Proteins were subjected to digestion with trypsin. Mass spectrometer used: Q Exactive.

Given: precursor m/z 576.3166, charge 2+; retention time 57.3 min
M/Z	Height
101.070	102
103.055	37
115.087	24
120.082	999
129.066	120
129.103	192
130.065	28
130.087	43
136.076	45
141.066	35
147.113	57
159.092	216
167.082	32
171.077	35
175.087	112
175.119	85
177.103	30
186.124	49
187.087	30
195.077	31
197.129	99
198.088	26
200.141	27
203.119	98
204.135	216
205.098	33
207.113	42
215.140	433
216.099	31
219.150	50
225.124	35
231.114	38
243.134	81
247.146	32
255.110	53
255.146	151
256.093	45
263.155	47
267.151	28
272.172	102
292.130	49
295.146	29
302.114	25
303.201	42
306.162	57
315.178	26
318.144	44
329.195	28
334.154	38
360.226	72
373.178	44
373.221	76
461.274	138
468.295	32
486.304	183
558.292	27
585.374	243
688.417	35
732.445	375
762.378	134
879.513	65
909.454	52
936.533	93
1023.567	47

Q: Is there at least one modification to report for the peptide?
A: No modifications to list.

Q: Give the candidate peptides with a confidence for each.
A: GASGFFVLTPR
Confidence: 0.99

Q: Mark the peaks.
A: y1 = 175.119 | y2 = 272.172 | y3 = 373.221 | y4 = 486.304 | y5 = 585.374 | y6 = 732.445 | y7 = 879.513 | y8 = 936.533 | y9 = 1023.567 | b2 = 129.066 | b3 = 216.099 | y2-NH3 = 255.146 | y4-H2O = 468.295 | b3-H2O = 198.088 | b4-H2O = 255.110 | a2 = 101.070 | GF-CO internal = 177.103 | LT-H2O internal = 197.129 | GF internal = 205.098 | LT internal = 215.140 | FV-CO internal = 219.150 | FV internal = 247.146 | FF-CO internal = 267.151 | SGF internal = 292.130 | FF internal = 295.146 | imm(F) = 120.082
Likely also present: ELFWDTGVGK, 2+, precursor 576.29. Ions: y1 = 147.113 | y2 = 204.135 | b2 = 243.134 | y3 = 303.201 | y4 = 360.226 | y5 = 461.274 | y7 = 762.378 | y8 = 909.454